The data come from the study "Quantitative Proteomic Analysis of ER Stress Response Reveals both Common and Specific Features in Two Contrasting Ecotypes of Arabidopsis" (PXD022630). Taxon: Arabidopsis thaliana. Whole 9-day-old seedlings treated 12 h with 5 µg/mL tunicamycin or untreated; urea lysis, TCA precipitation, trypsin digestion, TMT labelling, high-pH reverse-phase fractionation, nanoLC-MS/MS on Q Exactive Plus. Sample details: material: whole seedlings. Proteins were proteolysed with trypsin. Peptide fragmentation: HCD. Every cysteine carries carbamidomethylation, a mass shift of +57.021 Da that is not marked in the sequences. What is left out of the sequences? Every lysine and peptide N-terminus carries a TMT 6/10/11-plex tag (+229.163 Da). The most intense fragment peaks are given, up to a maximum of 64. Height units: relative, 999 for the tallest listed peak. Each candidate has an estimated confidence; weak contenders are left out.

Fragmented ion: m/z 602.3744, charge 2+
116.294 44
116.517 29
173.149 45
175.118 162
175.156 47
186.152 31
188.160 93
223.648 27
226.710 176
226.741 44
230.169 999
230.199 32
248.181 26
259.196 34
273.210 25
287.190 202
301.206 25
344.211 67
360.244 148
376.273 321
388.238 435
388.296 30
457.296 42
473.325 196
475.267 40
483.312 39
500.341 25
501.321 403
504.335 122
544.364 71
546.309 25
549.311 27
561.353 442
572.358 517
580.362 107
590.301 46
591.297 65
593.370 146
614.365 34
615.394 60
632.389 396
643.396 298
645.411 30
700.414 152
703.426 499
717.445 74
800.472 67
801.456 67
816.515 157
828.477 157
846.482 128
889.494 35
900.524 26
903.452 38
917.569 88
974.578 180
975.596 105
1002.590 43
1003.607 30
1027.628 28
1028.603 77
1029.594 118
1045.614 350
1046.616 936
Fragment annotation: {"376.273": "y(1)", "504.335": "y(2)", "561.353": "y(3)", "632.389": "y(4)", "703.426": "y(5)", "816.515": "y(6)", "287.190": "b(1)", "388.238": "b(2)", "501.321": "b(3)", "572.358": "b(4)", "643.396": "b(5)", "700.414": "b(6)", "828.477": "b(7)", "900.524": "y(7)-NH3", "483.312": "b(3)-H2O", "259.196": "a(1)", "360.244": "a(2)", "473.325": "a(3)", "544.364": "a(4)", "615.394": "a(5)", "800.472": "a(7)", "593.370": "prec-H2O(2+)", "230.169": "whole tag"}
Peptide candidates:
#1 GTIAAGQK - 99%
Modified residues: only the fixed ones
Precursor error: -3.8 ppm
Intensity explained: 62%
Bond coverage: 7 of 7
Neutral mass: 1202.734 Da
Order not fixed by the main ion series: none